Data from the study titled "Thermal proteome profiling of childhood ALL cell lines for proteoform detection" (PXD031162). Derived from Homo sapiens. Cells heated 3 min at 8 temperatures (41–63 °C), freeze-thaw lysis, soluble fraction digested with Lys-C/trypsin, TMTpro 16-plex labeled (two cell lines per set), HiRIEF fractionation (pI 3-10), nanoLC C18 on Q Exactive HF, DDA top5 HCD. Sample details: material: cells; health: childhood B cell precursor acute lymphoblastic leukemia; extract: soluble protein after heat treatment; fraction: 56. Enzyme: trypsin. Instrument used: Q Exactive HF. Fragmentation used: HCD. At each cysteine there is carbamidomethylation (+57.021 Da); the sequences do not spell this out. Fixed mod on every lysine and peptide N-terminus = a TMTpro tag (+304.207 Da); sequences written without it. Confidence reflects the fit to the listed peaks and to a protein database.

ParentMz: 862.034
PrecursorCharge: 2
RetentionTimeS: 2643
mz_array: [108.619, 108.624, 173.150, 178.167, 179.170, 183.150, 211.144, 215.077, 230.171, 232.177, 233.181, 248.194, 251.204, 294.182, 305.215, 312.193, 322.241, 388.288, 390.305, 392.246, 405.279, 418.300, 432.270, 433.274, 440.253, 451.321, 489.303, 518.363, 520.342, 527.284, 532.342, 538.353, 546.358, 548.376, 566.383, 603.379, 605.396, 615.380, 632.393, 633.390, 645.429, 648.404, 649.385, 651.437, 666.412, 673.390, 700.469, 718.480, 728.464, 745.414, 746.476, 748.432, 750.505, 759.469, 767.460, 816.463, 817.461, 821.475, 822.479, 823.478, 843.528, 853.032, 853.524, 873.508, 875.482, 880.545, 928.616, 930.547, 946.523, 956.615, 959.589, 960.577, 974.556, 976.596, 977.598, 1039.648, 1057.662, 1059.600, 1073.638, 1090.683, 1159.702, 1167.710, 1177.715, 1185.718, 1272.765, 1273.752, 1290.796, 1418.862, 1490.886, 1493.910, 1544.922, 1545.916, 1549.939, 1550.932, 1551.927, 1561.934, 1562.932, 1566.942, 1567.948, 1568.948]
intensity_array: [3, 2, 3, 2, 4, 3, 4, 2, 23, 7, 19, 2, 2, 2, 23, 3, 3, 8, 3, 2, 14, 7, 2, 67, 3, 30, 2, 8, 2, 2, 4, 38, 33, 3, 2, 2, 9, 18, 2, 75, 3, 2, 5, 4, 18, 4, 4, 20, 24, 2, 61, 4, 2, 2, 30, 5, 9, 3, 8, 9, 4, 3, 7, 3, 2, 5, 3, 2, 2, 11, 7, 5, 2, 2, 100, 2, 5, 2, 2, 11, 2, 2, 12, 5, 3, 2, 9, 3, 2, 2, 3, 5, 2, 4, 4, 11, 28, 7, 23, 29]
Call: QLSLPLTQSK
Match confidence: 99%
Runners-up: none found
Mods: only the fixed ones
Formula: C65[13C]14H137N15[15N]4O22
From protein: Myotubularin-related protein 12 (MTMR12, Q9C0I1)
Organism: Homo sapiens
Order not fixed by the main ion series: none
Fragment annotation:
183.150 internal LP-CO
211.144 internal LP
294.182 internal PLT-H2O
305.215 tag ion
312.193 internal PLT
405.279 a1
433.274 b1
440.253 internal PLTQ
451.321 y1
489.303 y6²⁺
518.363 a2
520.342 y2-H2O
527.284 internal PLTQS
538.353 y2
546.358 b2
605.396 a3
615.380 b3-H2O
633.390 b3
648.404 y3-H2O
649.385 y3-NH3
666.412 y3
718.480 a4
728.464 b4-H2O
746.476 b4
767.460 y4
843.528 b5
853.032 precursor-H2O²⁺
853.524 precursor-NH3²⁺
880.545 y5
928.616 a6
956.615 b6
959.589 y6-H2O
960.577 y6-NH3
977.598 y6
1039.648 b7-H2O
1057.662 b7
1090.683 y7
1159.702 y8-H2O
1167.710 b8-H2O
1177.715 y8
1185.718 b8
1290.796 y9
Likely co-fragmented peptide: LNLNNTVLSK [z=2] - b2 532.342, b3 645.429, y3 651.437, y4 750.505, b4 759.469, b5 873.508, b6 974.556, b9 1273.752